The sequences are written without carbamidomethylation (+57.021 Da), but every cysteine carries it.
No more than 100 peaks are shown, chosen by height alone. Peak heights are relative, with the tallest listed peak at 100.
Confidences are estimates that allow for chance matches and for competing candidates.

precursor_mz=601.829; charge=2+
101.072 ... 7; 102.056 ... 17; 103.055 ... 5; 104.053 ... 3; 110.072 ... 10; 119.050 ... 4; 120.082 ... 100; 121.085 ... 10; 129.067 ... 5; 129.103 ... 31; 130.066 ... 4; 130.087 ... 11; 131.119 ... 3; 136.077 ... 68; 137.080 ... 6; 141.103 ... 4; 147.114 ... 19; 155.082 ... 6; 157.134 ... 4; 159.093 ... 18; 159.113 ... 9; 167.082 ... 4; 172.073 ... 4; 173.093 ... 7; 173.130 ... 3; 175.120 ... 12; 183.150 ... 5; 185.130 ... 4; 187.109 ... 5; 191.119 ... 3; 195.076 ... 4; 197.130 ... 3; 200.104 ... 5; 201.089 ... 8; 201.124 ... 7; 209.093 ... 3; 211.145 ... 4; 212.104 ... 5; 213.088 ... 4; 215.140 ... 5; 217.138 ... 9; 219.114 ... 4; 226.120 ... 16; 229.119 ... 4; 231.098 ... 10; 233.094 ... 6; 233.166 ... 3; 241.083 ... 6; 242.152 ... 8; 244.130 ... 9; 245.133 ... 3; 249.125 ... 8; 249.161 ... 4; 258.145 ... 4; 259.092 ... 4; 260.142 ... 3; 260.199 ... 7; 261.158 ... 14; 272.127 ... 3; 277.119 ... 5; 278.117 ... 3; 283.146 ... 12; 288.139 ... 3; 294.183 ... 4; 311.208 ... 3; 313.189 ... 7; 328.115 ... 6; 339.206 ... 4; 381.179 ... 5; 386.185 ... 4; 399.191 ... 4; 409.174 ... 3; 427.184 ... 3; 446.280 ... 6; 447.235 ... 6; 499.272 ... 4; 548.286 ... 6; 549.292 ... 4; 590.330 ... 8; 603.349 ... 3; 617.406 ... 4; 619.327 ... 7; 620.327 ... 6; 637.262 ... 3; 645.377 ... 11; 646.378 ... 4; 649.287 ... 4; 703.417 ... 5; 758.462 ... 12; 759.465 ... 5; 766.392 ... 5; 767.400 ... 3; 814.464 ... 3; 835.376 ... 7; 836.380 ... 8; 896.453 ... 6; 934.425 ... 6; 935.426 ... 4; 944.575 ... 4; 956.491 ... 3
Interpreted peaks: y1 +K = 147.11 | y2 +I = 260.20 | y3 +W = 446.28 | y5 +AQ = 645.38 | y6 +L = 758.46 | b2 +EE = 259.09 | y1-H2O = 129.10 | y1-NH3 = 130.09 | b2-H2O = 241.08 | b3-H2O = 328.12 | b4-H2O = 427.18 | a1 = 102.06 | a2 = 231.10 | Q immonium = 101.07 | W immonium = 159.09 | y5+i = 646.38 | y6+i = 759.47
Ranked matches:
1) EESVLAQWIK | 0.99
Mods: none
Formula: C55H87N13O17
Matched intensity: 23%
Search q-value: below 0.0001
Protein match: Mitochondrial transcription factor 1 (CAALFM_C202120WA, Q5ALP7)
Location: 158-167
Taxon: Candida albicans
Observed mass: 1201.643 Da
Residues the ladder does not order: S3-V4, A6-Q7
Probable co-eluting peptide: FEDKEIGDVFATWNK, charge 3, m/z 600.30; its peaks: y2 = 261.16 | b2 = 277.12 | y3 = 447.24 | y4 = 548.29 | y5 = 619.33 | b5 = 649.29 | y6 = 766.39 | b8 = 934.43

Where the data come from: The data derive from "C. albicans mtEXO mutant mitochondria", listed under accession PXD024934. The sample comes from Candida albicans. Sample conditions: material: isolated mitochondria; extract: FASP trypsin digest. Proteins were proteolysed with trypsin. Instrument and fragmentation method: LTQ Orbitrap Elite, HCD.